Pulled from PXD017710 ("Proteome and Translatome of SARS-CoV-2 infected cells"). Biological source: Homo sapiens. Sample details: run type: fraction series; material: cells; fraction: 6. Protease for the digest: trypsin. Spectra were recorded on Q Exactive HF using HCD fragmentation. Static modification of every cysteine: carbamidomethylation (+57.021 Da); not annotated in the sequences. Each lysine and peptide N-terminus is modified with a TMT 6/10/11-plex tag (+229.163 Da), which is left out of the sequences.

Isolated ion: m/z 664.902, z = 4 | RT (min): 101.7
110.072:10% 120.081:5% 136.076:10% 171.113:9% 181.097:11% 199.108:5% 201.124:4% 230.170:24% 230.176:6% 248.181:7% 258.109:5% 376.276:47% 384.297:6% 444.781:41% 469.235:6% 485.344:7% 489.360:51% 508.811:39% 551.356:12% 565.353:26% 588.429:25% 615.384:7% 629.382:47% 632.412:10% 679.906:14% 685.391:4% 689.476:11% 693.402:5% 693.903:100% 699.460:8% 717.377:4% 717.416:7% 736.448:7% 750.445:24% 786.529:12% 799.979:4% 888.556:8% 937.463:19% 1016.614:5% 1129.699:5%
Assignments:
693.903	b8^2
489.360	y2
376.276	y1
629.382	b7^2
444.781	b4^2
508.811	b5^2
565.353	b6^2
588.429	y3
230.170	whole tag
750.445	b9^2
786.529	y5
689.476	y4
181.097	int. PT-18
171.113	int. PT-28
888.556	b4
1016.614	b5
258.109	int. QE
199.108	int. PT
1129.699	b6
685.391	b8-17^2
201.124	int. VT
799.979	b10^2
Proposed peptides:
- SKVDQIQEIVTGNPTVIK, 99%
PTMs: only the fixed ones; Matched intensity: 77%; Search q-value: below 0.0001; Protein match: Ras GTPase-activating-like protein IQGAP1 (IQGAP1, P46940); Organism: Homo sapiens; Measured neutral mass: 2655.579 Da; Residues the ladder does not order: S1-D4, T11-N13